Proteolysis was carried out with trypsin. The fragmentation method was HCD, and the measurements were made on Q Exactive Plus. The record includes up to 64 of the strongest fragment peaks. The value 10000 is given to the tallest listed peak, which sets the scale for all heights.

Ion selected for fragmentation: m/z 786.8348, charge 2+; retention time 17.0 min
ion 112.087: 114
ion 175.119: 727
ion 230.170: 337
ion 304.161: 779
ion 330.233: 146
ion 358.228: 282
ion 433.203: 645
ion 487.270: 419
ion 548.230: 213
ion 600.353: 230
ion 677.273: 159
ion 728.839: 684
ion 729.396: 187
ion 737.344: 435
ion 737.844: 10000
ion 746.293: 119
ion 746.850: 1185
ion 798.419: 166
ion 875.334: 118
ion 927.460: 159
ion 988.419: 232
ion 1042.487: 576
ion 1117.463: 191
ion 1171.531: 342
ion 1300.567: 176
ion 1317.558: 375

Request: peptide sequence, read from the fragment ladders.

The uncharged mass of the precursor at m/z 786.8348 (2+) is 1571.655 Da.

y series read C-terminus first; origin at water plus a proton (19.018):
y1 175.119: +156.101 = R
y2 304.161: +129.042 = E
y3 433.203: +129.042 = E
y4 548.230: +115.027 = D
y5 677.273: +129.043 = E
Last y ion to MH+: 895.39 = a gap (residues unknown)

The b series goes from the N-terminus, and its starting value is a proton (1.007):
b1 358.228: +357.221 = Q with the terminal +229.16
b2 487.270: +129.042 = E
b3 600.353: +113.083 = L/I
b4 729.396: +129.043 = E

Joining the ladders at b 729.396 and y 677.273: 167.00 = S(+79.97)

The match is the peptide (+229.16)-QELES(+79.97)EDEER. Its calculated mass is 1571.656 Da. Note that the steps do not separate L from I.

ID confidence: 0.99
Assigned peaks: 175.119 (y1 +R); 304.161 (y2 +E); 433.203 (y3 +E); 548.230 (y4 +D); 677.273 (y5 +E); 358.228 (b1 +(+229.16)-Q); 487.270 (b2 +E); 600.353 (b3 +L); 729.396 (b4 +E); 746.293 (y6-H3PO4); 875.334 (y7-H3PO4); 988.419 (y8-H3PO4); 1117.463 (y9-H3PO4); 798.419 (b5-H3PO4); 927.460 (b6-H3PO4); 1042.487 (b7-H3PO4); 1171.531 (b8-H3PO4); 1300.567 (b9-H3PO4); 330.233 (a1); 737.844 (precursor-H3PO4++); 112.087 (imm(R-NH3)); 230.170 (tag ion)